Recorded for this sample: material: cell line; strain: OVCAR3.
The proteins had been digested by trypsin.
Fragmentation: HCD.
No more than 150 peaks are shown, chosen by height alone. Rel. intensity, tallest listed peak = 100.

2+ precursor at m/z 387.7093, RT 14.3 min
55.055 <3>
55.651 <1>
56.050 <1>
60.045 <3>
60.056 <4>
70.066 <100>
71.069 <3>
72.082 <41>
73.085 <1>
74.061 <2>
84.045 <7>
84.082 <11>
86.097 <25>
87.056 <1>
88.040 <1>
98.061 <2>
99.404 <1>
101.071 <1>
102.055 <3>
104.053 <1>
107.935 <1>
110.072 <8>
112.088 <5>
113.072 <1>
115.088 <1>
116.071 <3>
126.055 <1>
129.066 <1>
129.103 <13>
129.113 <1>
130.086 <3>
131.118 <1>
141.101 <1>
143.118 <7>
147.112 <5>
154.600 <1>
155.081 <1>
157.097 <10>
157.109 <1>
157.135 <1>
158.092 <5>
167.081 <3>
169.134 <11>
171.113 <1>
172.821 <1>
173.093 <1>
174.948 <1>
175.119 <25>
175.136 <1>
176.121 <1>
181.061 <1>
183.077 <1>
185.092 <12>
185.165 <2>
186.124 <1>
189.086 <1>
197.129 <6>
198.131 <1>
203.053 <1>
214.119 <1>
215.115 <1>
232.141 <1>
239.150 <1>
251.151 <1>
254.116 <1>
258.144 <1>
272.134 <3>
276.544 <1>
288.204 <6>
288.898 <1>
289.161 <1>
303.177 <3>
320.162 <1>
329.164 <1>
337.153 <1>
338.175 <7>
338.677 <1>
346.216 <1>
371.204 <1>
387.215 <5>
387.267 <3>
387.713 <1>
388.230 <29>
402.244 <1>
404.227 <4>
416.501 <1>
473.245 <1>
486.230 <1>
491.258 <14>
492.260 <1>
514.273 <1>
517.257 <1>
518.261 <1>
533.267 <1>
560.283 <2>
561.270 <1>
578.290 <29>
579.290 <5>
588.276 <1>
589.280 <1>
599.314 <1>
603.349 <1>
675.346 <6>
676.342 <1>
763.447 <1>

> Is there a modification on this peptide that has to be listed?
No, none to report.

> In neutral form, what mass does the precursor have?
773.404 Da, found by subtracting 1.00728 from the m/z and multiplying the difference by 2.

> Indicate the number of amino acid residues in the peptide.
Residue count: 8.

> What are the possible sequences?
#1 VPSSTAGR - 0.99

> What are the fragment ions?
y1 (175.12), y2 (232.14), y3 (303.18), y4 (404.23), y5 (491.26), y6 (578.29), y7 (675.35), y7 2+ (338.18), b2 (197.13), y1-H2O (157.11), y1-NH3 (158.09), y2-NH3 (215.12), y5-H2O (473.25), y6-H2O (560.28), y6-NH3 (561.27), a2 (169.13), precursor 2+ (387.71), internal-AG-CO (101.07), internal-AG (129.07), internal-TA-H2O (155.08), internal-PS-CO (157.10), internal-PS-H2O (167.08), internal-TA (173.09), internal-PS (185.09), internal-ST (189.09), Imm-S (60.05), Imm-P (70.07), Imm-V (72.08), Imm-T (74.06), Imm-R-NH3 (112.09), Imm-R (129.11), Imm-P isotope (71.07), Imm-V isotope (73.09), y1 isotope (176.12), b2 isotope (198.13), y7 2+ isotope (338.68), y5 isotope (492.26), y6 isotope (579.29)

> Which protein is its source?
Insulin-like growth factor 2 mRNA-binding protein 2 (IGF2BP2, Q9Y6M1), residues 516 to 523.

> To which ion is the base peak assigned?
Peak m/z 70.066 -> Imm-P: the immonium ion of proline.